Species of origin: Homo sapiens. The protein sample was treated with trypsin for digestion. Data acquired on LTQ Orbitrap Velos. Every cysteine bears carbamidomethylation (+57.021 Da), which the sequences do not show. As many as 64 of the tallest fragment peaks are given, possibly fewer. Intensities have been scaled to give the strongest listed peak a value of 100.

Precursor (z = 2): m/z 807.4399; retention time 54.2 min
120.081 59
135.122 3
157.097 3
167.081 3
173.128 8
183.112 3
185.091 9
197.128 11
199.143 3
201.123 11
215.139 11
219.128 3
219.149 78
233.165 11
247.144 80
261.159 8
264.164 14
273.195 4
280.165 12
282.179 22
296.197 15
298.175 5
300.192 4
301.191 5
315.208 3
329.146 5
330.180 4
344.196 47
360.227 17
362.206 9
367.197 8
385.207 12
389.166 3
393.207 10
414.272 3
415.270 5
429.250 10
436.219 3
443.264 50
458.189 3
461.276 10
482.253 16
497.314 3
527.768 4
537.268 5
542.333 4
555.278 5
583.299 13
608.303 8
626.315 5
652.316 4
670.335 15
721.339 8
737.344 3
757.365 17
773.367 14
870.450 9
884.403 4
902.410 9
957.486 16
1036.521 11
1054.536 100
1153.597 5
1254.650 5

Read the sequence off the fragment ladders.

The precursor at m/z 807.4399, charge 2+, has a neutral mass of 1612.865 Da.

y series, reading in from the C-terminus, initial value water plus a proton (19.018):
y 282.179: +263.161 = residues not identified by this step
y 482.253: +200.074 = tentatively A + E, order unknown
y 583.299: +101.046 = T
y 670.335: +87.036 = S
y 757.365: +87.030 = S
y 870.450: +113.085 = L/I
y 957.486: +87.036 = S
y 1054.536: +97.050 = P
y 1153.597: +99.061 = V
y 1254.650: +101.053 = T
Final y -> MH+: 359.22 = residues not identified by this step

Reading from the N-terminal end, the b series starts at a proton (1.007):
b2 247.144: +246.137 = tentatively F + V, order unknown
b3 360.227: +113.083 = L/I
b4 461.276: +101.049 = T

Putting the steps together: [246.137]LTVPSLSST[200.074][263.161]. This is not a full sequence. Each L may be isoleucine.

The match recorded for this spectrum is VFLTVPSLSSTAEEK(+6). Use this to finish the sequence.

Gap 246.137 -> VF (246.137)
Gap 200.074 -> AE (200.080)
Gap 263.161 -> EK(+6) (263.158)
Calculated mass 1612.866 Da; observed 1612.865 Da.

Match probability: 0.99
Assigned peaks:
  120.081 Imm-F
  135.122 y(1)-H2O
  157.097 internal-PS-CO
  167.081 internal-PS-H2O
  173.128 internal-TV-CO
  183.112 internal-TV-H2O
  185.091 internal-PS
  197.128 internal-VP
  201.123 internal-TV
  215.139 internal-LT
  219.149 a(2)
  233.165 internal-FL-CO
  247.144 b(2)
  261.159 internal-FL
  264.164 y(2)-H2O
  280.165 internal-TVP-H2O
  282.179 y(2)
  298.175 internal-TVP
  344.196 internal-FLT-H2O
  360.227 b(3)
  362.206 internal-FLT
  385.207 internal-TVPS
  389.166 internal-STAE
  393.207 y(3)-H2O
  443.264 b(4)-H2O
  461.276 b(4)
  482.253 y(4)
  527.768 y(10)++
  542.333 b(5)-H2O
  583.299 y(5)
  652.316 y(6)-H2O
  670.335 y(6)
  757.365 y(7)
  870.450 y(8)
  957.486 y(9)
  1036.521 y(10)-H2O
  1054.536 y(10)
  1153.597 y(11)
  1254.650 y(12)